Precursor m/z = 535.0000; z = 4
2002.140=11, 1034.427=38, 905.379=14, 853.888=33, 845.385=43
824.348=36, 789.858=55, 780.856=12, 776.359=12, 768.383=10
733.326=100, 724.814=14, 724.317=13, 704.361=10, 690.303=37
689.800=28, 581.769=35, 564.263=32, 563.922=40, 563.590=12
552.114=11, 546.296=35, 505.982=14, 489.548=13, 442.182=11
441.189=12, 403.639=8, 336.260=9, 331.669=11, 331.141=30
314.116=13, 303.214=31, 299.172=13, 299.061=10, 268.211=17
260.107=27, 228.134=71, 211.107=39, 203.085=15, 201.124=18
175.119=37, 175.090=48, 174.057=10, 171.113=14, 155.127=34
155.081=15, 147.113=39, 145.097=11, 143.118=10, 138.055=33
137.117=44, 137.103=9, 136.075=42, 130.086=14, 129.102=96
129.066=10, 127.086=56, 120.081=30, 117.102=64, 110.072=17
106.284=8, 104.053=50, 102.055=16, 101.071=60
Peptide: VQAMQISSEKEEDDNEKR at M+1
Confidence: leaning
Could also be: VQAMQ[Deamidated]ISSEKEEDDNEKR - doubtful
From protein: Protein CDV3 homolog (CDV3, Q9UKY7) | Residues: 100-117 | Measured neutral mass: 2135.971 Da (M+1 peak)
Interpreted peaks (top candidate): 101.071 immonium Q, 102.055 immonium E, 104.053 immonium M, 175.119 y_1, 211.107 b_2-NH3, 228.134 b_2, 299.172 b_3, 303.214 y_2, 331.141 internal QAM, 546.296 y_4, 581.769 y_9^2, 689.800 y_11^2, 690.303 y_11^2 isotope, 724.317 y_12-H2O^2, 724.814 y_12-NH3^2, 733.326 y_12^2, 776.359 y_6, 780.856 y_13-H2O^2, 789.858 y_13^2, 845.385 y_14-NH3^2, 853.888 y_14^2, 905.379 y_7, 1034.427 y_8

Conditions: Species: Homo sapiens. The sample: material: formalin-fixed paraffin-embedded tumor tissue; clinical group: diffuse large B-cell lymphoma; mixed: patient tumor and super-SILAC cell line standard; extract: tryptic peptides, strong anion exchange fractionation. Digestion was done with trypsin. Tandem mass spectra were obtained by HCD.